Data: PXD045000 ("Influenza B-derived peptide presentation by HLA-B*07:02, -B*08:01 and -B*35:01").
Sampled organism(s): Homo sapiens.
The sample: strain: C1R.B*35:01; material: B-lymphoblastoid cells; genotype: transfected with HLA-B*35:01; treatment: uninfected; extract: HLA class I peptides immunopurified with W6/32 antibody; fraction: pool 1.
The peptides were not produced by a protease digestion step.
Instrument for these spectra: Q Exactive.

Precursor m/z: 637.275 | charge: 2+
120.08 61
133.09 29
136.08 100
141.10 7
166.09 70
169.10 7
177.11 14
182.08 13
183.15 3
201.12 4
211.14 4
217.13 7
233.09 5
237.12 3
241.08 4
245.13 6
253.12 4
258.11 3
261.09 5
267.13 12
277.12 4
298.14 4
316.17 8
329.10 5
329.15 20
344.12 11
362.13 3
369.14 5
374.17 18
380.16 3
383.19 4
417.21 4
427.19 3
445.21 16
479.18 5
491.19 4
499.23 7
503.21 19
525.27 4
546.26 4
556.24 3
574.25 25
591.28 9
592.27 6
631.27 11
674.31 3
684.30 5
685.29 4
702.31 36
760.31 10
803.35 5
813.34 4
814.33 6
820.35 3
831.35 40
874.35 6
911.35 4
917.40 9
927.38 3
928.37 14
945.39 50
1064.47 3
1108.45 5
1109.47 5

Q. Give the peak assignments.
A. 136.08 [immonium Y]; 141.10 [a2]; 166.09 [y1]; 169.10 [b2]; 217.13 [PF-CO internal]; 245.13 [PF internal]; 258.11 [EQ internal]; 277.12 [FE internal]; 316.17 [b3]; 329.15 [y2]; 374.17 [PFE internal]; 417.21 [a4]; 427.19 [b4-H2O]; 445.21 [b4]; 503.21 [PFEE internal]; 546.26 [a5]; 556.24 [b5-H2O]; 574.25 [b5]; 631.27 [PFEEQ internal]; 674.31 [a6]; 684.30 [b6-H2O]; 685.29 [b6-NH3]; 702.31 [b6]; 760.31 [PFEEQE internal]; 803.35 [a7]; 813.34 [b7-H2O]; 814.33 [b7-NH3]; 831.35 [b7]; 917.40 [a8]; 927.38 [b8-H2O]; 928.37 [b8-NH3]; 945.39 [b8]; 1108.45 [b9]

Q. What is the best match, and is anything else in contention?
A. APFEEQENYF
Chance of being right: 0.98
Runners-up: none

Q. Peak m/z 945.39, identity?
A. At m/z 945.39: b8, corresponding to the first 8 residues (APFEEQEN), charge 1+.